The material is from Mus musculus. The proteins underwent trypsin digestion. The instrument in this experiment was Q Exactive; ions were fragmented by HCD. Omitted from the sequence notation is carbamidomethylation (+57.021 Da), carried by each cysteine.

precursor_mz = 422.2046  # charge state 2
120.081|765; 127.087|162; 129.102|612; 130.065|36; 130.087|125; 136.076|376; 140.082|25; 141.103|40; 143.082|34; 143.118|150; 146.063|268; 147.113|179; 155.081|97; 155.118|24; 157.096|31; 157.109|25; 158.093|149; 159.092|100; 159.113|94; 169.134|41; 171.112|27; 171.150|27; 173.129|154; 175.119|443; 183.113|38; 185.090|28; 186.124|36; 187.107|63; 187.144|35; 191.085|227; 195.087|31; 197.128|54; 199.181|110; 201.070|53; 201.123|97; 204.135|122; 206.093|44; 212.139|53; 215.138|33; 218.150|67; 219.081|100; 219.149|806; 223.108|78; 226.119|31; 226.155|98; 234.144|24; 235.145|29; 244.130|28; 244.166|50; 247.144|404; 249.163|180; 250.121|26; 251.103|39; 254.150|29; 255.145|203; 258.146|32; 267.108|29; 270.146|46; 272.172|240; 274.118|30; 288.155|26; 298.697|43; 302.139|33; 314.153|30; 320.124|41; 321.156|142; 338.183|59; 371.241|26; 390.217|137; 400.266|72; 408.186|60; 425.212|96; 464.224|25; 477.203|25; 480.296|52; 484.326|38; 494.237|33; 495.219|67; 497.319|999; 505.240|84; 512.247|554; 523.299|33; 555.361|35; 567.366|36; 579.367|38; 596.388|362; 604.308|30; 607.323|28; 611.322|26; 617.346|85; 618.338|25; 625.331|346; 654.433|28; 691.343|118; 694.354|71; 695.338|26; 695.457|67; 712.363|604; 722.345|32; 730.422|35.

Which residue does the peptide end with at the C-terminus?
Residue: arginine (R).

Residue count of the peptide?
7 residues.

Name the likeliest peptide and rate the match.
MSISSYR [almost certain]

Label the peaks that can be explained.
136.076 [Y immonium], 157.109 [y1-H2O+], 158.093 [y1-NH3+], 175.119 [y1+], 191.085 [a2+], 201.070 [b2-H2O+], 219.081 [b2+], 270.146 [internal SIS-H2O], 288.155 [internal SIS], 314.153 [b3-H2O+], 321.156 [y2-NH3+], 338.183 [y2+], 408.186 [y3-NH3+], 425.212 [y3+], 494.237 [y4-H2O+], 495.219 [y4-NH3+], 512.247 [y4+], 607.323 [y5-H2O+], 625.331 [y5+], 694.354 [y6-H2O+], 695.338 [y6-NH3+], 712.363 [y6+]

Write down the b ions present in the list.
b2.